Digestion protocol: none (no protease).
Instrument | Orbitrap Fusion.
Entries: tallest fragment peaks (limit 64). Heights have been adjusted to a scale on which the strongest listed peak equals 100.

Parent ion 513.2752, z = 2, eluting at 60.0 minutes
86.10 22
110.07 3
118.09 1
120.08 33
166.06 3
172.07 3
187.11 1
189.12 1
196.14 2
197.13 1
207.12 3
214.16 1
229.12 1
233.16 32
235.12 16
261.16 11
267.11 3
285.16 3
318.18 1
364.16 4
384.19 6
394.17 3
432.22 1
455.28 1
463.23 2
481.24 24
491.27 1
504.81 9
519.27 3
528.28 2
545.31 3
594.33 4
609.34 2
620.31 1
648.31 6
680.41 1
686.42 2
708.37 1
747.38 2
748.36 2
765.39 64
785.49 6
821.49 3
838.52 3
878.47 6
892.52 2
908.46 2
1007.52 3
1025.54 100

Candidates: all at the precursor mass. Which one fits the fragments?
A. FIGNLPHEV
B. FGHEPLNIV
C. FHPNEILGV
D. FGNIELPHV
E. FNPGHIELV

A. Matched b and y ions by option: 12 for A, 3 for B, 3 for C, 5 for D and 3 for E.

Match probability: 0.99
Peak labels:
118.09,y1
384.19,y3
481.24,y4
594.33,y5
708.37,y6
765.39,y7
878.47,y8
261.16,b2
318.18,b3
432.22,b4
545.31,b5
908.46,b8
229.12,y2-H2O
463.23,y4-H2O
747.38,y7-H2O
748.36,y7-NH3
528.28,b5-NH3
233.16,a2
1025.54,prec
172.07,int. GN
207.12,int. PH-CO
235.12,int. PH
267.11,int. HE
285.16,int. IGN
364.16,int. PHE
86.10,imm. L/I
110.07,imm. H
120.08,imm. F